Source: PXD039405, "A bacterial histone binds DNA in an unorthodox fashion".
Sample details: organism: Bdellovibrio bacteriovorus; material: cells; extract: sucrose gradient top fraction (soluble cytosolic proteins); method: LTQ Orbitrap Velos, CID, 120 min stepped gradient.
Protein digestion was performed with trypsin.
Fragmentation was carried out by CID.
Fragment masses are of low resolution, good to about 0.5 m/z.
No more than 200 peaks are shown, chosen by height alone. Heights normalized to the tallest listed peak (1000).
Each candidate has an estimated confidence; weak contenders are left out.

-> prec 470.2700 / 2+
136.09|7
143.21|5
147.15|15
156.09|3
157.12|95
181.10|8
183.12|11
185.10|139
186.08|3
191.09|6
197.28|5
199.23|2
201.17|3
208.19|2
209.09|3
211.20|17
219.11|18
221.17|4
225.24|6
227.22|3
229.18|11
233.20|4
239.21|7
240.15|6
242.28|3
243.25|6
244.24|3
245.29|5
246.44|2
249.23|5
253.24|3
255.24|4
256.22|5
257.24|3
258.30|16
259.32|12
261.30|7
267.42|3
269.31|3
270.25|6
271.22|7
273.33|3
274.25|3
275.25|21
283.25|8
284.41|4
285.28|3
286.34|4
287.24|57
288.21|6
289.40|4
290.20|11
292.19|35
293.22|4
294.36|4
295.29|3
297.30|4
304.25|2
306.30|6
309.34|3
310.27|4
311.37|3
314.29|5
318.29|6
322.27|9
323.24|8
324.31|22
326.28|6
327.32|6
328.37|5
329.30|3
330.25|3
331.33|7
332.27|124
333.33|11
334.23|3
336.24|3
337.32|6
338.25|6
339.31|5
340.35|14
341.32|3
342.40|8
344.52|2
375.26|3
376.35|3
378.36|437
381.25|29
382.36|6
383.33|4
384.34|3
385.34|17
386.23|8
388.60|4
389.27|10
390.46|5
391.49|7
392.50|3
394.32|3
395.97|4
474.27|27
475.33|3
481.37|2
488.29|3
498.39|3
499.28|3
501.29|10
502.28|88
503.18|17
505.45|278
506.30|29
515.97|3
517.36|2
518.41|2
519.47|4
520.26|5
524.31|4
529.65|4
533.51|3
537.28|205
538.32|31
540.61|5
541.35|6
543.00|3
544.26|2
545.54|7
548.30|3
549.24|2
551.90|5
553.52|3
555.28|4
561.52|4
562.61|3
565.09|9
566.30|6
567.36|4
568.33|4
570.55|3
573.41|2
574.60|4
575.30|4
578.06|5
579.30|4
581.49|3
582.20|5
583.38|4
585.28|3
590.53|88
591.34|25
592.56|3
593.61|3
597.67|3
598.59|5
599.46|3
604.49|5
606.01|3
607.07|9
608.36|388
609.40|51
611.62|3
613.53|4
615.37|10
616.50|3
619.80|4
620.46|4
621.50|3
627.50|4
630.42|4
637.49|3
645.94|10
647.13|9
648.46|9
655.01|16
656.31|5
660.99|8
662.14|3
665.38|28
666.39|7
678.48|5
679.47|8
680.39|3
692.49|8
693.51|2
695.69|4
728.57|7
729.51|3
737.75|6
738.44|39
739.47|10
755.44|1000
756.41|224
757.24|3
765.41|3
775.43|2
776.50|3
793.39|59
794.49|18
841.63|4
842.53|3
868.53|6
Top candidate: ALFAVYQK
Certainty: very strong, 99%
Chemical formula: C46H70N10O11
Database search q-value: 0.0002
Protein: Thiamine pyrimidine synthase (B9G79_09005, A0A1Z3N893)
Taxon: Bdellovibrio bacteriovorus
Measured neutral mass: 938.525 Da
Residues the ladder does not order: A1-L2
Fragment annotation:
- 157.12: a2
- 185.10: b2
- 275.25: y2
- 332.27: b3
- 378.36: y6(2+)
- 474.27: a5
- 502.28: b5
- 503.18: b5+i
- 537.28: y4
- 538.32: y4+i
- 608.36: y5
- 609.40: y5+i
- 665.38: b6
- 666.39: b6+i
- 738.44: y6-NH3
- 739.47: y6-NH3+i
- 755.44: y6
- 756.41: y6+i
- 793.39: b7
- 794.49: b7+i